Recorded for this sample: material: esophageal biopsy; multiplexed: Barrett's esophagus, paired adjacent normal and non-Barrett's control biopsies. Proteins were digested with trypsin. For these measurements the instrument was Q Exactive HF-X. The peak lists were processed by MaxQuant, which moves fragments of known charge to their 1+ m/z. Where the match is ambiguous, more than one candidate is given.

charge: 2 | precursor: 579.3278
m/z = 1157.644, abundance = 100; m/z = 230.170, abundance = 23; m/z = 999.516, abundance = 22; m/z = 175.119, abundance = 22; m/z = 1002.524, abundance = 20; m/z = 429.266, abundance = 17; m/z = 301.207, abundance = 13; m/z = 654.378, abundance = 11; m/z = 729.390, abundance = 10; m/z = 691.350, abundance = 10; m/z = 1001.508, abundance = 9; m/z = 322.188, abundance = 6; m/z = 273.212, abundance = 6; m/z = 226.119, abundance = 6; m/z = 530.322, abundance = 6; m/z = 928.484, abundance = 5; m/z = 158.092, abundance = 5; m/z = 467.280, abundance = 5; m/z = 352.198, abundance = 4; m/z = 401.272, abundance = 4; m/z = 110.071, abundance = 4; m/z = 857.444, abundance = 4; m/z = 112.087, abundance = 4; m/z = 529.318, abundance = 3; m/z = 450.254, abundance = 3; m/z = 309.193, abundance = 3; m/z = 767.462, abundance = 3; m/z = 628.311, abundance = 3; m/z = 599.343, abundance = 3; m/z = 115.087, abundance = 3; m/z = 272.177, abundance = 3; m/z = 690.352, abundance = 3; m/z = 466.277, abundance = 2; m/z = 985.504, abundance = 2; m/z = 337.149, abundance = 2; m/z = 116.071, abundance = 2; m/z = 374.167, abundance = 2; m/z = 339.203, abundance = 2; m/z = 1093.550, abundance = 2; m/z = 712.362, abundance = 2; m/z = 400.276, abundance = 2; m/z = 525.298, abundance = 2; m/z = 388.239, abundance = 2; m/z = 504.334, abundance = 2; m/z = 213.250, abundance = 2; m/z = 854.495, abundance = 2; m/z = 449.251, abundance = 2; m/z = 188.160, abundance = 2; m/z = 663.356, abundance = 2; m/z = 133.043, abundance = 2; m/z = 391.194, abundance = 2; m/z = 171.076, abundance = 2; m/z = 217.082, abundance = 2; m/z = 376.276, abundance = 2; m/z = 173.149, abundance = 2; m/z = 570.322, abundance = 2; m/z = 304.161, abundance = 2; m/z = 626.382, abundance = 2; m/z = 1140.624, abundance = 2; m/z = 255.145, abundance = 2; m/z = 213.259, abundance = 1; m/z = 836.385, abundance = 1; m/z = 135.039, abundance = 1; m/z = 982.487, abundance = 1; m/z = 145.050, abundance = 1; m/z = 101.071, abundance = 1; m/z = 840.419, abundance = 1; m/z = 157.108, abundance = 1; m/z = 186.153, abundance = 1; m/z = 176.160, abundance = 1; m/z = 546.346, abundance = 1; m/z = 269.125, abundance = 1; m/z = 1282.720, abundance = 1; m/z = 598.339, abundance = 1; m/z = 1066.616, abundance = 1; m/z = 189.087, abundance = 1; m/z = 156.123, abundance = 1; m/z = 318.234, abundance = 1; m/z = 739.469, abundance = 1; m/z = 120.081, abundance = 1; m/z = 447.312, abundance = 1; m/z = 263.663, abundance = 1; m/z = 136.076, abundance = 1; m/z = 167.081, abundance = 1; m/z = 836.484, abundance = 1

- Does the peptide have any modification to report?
  Yes, it is modified: a TMT 6/10/11-plex tag on the N-terminus.

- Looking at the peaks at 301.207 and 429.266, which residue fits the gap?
  With a residue mass of 128.059, glutamine (Q) matches the gap of 128.059.

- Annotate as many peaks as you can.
  1157.644 [prec]; 230.170 [intact tag]; 175.119 [y1]; 429.266 [b2]; 301.207 [b1]; 654.378 [b4]; 729.390 [y6]; 273.212 [a1]; 158.092 [y1-NH3]; 401.272 [a2]; 857.444 [y7]; 112.087 [immonium R-NH3]; 767.462 [b5]; 374.167 [y3-NH3]; 339.203 [int(PQL)]; 712.362 [y6-NH3]; 854.495 [b6]; 391.194 [y3]; 570.322 [prec-H2O²⁺]; 304.161 [y2]; 626.382 [a4]; 101.071 [immonium Q]; 840.419 [y7-NH3]; 157.108 [y1-H2O]; 739.469 [a5]; 836.484 [b6-H2O]

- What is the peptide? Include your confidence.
  [+229.1629]-AQPQLSER - 0.98

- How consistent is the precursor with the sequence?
  By calculation the m/z is 579.3274, which means an error of +0.6 ppm.

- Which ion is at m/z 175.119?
  The m/z 175.119 peak is y1, meaning the last residue (R), charge 1+.

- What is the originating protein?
  F-box/WD repeat-containing protein 5 (FBXW5, Q969U6), residues 314 to 321.